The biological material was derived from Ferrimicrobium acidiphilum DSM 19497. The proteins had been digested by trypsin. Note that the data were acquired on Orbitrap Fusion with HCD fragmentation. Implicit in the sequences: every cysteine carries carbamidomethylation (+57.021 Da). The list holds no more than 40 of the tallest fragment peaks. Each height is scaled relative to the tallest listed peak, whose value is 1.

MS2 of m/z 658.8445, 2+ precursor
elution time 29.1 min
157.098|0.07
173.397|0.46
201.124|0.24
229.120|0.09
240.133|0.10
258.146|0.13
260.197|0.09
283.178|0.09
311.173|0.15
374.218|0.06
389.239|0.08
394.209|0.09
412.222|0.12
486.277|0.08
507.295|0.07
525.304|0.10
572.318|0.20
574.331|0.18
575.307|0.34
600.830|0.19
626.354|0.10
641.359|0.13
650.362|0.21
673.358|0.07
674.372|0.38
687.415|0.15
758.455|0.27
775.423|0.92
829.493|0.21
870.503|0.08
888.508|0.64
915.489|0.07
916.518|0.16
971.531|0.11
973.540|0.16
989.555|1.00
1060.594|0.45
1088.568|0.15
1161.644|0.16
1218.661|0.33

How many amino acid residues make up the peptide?
The peptide has 13 residues.

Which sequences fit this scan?
DLDGSAALTVAQR (prob. 0.99)

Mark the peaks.
201.124: a2; 229.120: b2; 374.218: y3; 574.331: y5; 687.415: y6; 758.455: y7; 829.493: y8; 916.518: y9; 973.540: y10; 1088.568: y11

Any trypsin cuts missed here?
The peptide contains none.

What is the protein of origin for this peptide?
Gamma-glutamyl phosphate reductase (proA, A0A0D8FY30), residues 84 to 96.

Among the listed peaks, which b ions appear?
b2.

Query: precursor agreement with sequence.
The error is +1.0 ppm, given a calculated m/z of 658.8439.